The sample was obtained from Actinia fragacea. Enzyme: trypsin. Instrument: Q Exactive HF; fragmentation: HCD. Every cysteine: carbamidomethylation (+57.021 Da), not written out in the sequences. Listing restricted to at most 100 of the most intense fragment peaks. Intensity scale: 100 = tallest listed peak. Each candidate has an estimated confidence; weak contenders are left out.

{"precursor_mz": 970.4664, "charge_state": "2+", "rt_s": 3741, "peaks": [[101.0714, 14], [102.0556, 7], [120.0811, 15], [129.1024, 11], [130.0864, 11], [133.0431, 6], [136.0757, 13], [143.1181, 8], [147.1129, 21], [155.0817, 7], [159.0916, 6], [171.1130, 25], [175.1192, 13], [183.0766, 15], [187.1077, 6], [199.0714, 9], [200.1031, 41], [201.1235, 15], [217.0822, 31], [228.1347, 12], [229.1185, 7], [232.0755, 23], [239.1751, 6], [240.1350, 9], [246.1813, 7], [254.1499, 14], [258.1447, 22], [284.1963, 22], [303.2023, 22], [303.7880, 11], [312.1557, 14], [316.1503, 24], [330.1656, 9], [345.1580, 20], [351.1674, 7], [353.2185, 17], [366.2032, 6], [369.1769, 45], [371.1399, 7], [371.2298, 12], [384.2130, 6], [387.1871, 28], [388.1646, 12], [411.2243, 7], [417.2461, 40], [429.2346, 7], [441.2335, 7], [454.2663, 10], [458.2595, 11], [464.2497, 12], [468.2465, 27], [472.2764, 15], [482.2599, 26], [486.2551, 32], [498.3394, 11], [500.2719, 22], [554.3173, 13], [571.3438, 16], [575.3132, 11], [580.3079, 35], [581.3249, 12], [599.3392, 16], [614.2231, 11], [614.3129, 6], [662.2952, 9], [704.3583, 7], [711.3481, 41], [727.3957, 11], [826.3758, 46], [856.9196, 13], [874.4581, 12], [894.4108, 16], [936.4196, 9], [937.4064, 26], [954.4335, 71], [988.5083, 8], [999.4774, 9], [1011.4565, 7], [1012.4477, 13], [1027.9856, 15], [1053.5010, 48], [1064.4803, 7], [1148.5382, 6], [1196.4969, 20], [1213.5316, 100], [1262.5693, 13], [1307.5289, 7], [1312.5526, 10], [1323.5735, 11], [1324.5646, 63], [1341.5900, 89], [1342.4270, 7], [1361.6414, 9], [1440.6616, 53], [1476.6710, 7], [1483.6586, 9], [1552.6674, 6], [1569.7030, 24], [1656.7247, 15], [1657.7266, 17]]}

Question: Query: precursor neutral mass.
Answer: Mass (neutral) 1938.918 Da, computed as (m/z − 1.00728) × 2.

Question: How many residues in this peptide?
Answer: The peptide is 17 residues long.

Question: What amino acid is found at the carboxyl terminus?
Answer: Lysine, K.

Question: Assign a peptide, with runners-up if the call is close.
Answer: LGLSEVQCVQDMYNGVK 99%

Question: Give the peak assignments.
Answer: 1213.5316 is y10; 1341.5900 is y11; 954.4335 is y8; 1324.5646 is y11-NH3; 1440.6616 is y12; 1053.5010 is y9; 826.3758 is y7; 711.3481 is y6; 417.2461 is y4; 580.3079 is y5; 217.0822 is internal-SE; 387.1871 is internal-GLSE; 937.4064 is y8-NH3; 482.2599 is b5-H2O; 171.1130 is b2; 1569.7030 is y13; 316.1503 is internal-SEV; 284.1963 is b3; 303.2023 is y3; 500.2719 is b5; 258.1447 is internal-GLS; 147.1129 is y1; 1196.4969 is y10-NH3; 353.2185 is b4-H2O; 1657.7266 is y14 isotope; 599.3392 is b6; 571.3438 is a6; 201.1235 is internal-LS; 1656.7247 is y14; 472.2764 is a5; 312.1557 is internal-LSE-H2O; 101.0714 is Q immonium; 136.0757 is Y immonium; 581.3249 is b6-H2O; 388.1646 is internal-VQC; 371.2298 is b4; 228.1347 is internal-VQ; 129.1024 is y1-H2O; 727.3957 is b7; 1323.5735 is y11-H2O; 130.0864 is y1-NH3; 240.1350 is internal-GLS-H2O; 936.4196 is y8-H2O; 330.1656 is internal-LSE; 199.0714 is internal-SE-H2O; 662.2952 is y11-H2O++; 143.1181 is a2; 429.2346 is internal-LSEV; 102.0556 is E immonium; 229.1185 is internal-EV; 246.1813 is y2; 1552.6674 is y13-NH3; 133.0431 is C(cam) immonium